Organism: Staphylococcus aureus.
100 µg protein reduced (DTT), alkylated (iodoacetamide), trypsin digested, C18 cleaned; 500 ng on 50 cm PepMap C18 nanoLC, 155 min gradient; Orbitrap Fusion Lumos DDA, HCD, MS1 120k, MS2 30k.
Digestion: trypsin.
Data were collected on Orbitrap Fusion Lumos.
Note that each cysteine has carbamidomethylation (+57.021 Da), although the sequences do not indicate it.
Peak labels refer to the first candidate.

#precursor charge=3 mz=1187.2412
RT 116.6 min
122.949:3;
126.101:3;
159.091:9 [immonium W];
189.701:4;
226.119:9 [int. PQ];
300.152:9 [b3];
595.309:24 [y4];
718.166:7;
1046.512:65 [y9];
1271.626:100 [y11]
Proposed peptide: DALVEALASEHLQGYAGDVWYPQPAPADHPWR (tentative)
Measured neutral mass: 3558.702 Da